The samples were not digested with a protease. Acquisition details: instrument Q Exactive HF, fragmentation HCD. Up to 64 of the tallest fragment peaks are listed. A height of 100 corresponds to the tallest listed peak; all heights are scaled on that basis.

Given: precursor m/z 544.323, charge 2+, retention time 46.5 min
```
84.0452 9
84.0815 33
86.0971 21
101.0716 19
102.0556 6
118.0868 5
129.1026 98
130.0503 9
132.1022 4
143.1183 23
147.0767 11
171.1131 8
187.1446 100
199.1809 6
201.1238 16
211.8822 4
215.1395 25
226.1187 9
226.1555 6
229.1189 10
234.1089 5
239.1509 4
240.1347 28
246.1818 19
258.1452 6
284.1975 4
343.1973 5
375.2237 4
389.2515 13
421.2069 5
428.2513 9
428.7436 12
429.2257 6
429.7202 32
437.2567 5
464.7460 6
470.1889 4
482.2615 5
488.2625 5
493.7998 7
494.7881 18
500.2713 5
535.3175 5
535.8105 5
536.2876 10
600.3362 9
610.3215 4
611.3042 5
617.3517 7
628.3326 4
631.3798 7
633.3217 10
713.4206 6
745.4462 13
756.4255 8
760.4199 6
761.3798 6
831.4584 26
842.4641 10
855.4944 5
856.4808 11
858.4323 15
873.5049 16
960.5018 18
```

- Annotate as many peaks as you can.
  118.0868: y1 +V
246.1818: y2 +K
375.2237: y3 +E
617.3517: y5 +EI
745.4462: y6 +K
873.5049: y7 +Q
437.2567: y7(2+)
493.7998: y8(2+) +L
215.1395: b2 +TL
343.1973: b3 +Q
600.3362: b5 +KE
713.4206: b6 +I
842.4641: b7 +E
855.4944: y7-18
856.4808: y7-17
428.2513: y7-18(2+)
428.7436: y7-17(2+)
187.1446: a2
535.3175: precursor-18(2+)
535.8105: precursor-17(2+)
500.2713: internal KEIE
84.0452: imm(E-18)
84.0815: imm(K-17)
86.0971: imm(L/I)
101.0716: imm(Q)
102.0556: imm(E)

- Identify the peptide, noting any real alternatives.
  TLQKEIEKV 99%